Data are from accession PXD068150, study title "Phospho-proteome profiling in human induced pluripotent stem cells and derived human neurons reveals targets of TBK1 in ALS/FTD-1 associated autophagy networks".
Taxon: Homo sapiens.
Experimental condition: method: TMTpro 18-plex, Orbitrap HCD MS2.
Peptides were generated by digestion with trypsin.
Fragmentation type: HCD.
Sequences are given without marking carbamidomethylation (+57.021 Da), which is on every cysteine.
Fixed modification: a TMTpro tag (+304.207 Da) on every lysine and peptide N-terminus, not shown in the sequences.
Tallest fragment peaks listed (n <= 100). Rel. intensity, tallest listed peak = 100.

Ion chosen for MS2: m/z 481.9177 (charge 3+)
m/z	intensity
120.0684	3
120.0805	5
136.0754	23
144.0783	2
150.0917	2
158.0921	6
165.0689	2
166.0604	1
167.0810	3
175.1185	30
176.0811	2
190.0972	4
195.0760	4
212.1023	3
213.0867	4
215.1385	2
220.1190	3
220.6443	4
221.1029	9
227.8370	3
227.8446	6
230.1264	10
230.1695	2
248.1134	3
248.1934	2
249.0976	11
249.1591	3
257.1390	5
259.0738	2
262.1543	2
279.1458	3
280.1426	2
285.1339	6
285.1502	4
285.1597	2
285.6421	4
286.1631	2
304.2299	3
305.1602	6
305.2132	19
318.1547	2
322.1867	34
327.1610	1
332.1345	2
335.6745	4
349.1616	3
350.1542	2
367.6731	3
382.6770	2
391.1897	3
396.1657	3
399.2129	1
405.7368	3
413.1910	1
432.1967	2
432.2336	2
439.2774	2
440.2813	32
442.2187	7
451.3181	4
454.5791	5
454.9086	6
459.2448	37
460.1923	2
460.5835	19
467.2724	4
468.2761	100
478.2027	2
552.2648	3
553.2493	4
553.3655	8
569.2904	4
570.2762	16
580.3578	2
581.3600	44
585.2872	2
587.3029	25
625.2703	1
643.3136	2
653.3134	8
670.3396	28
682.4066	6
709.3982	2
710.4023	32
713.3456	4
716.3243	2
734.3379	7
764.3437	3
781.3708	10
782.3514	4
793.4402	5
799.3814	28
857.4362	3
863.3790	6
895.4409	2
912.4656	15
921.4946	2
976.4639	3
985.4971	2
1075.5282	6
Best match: YIEM(ox)QHFR [0.99]
Modified residues: oxidation on M4 | Elemental formula: C59[13C]7H99N15[15N]2O17S | Error: +0.8 ppm | Share of listed intensity explained: 75% | Cleavages seen: 7 of 7 | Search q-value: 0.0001 | Organism: Homo sapiens | Precursor neutral mass: 1442.731 Da | Order not fixed by the main ion series: none
Annotated peaks: 468.2761 b(1), 581.3600 b(2), 459.2448 y(3), 322.1867 y(2), 710.4023 b(3), 440.2813 a(1), 175.1185 y(1), 670.3396 y(5)-CH4SO, 799.3814 y(6)-CH4SO, 587.3029 y(4), 136.0754 imm Y, 460.5835 precursor-CH4SO+++, 305.2132 whole tag, 570.2762 y(4)-NH3, 912.4656 y(7)-CH4SO, 230.1264 y(3)++, 553.3655 a(2), 442.2187 y(3)-NH3, 734.3379 y(5), 863.3790 y(6), 305.1602 y(2)-NH3, 682.4066 a(3), 158.0921 y(1)-NH3, 285.1339 internal-HF, 120.0805 imm F, 257.1390 internal-HF-CO, 793.4402 b(4)-CH4SO, 285.6421 y(4)-NH3++, 569.2904 y(4)-H2O, 335.6745 y(5)-CH4SO++, 976.4639 y(7), 367.6731 y(5)++, 857.4362 b(4), 432.1967 y(6)++, 921.4946 b(5)-CH4SO, 985.4971 b(5), 413.1910 internal-QHF